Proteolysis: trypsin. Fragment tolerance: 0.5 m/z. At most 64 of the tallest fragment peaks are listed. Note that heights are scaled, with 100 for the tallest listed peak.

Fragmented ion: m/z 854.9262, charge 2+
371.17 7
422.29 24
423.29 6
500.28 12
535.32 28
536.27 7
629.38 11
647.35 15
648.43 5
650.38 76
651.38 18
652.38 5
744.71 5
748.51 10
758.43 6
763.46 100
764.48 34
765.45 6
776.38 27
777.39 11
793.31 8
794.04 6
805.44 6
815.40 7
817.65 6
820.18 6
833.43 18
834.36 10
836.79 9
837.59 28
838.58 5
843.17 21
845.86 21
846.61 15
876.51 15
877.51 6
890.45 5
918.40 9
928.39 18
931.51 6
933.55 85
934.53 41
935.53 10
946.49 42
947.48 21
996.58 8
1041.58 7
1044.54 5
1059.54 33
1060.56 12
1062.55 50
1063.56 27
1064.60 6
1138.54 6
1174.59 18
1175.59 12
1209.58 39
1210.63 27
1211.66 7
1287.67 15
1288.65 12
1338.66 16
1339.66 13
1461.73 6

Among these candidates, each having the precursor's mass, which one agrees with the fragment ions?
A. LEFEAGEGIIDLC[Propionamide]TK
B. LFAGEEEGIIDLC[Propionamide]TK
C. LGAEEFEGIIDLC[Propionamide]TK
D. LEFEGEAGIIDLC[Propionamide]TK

C, that is, LGAEEFEGIIDLC[Propionamide]TK. Series b and y, matched ions: 15 for A, 15 for B, 19 for C and 13 for D.

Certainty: 0.90
Labelled peaks: y(3) (422.29), y(4) (535.32), y(5) (650.38), y(6) (763.46), y(7) (876.51), y(8) (933.55), y(9) (1062.55), y(10) (1209.58), y(11) (1338.66), b(4) (371.17), b(5) (500.28), b(6) (647.35), b(7) (776.38), b(8) (833.43), b(9) (946.49), b(10) (1059.54), b(11) (1174.59), b(12) (1287.67), b(13) (1461.73), y(9)-H2O (1044.54), b(6)-H2O (629.38), b(7)-H2O (758.43), b(8)-H2O (815.40), b(9)-H2O (928.39), b(10)-H2O (1041.58), a(8) (805.44), precursor-H2O²⁺ (845.86), y(3) isotope (423.29), y(4) isotope (536.27), b(6) isotope (648.43), y(5) isotope (651.38), y(6) isotope (764.48), b(7) isotope (777.39), b(8) isotope (834.36), y(7) isotope (877.51), y(8) isotope (934.53), b(9) isotope (947.48), b(10) isotope (1060.56), y(9) isotope (1063.56), b(11) isotope (1175.59), y(10) isotope (1210.63), b(12) isotope (1288.65), y(11) isotope (1339.66)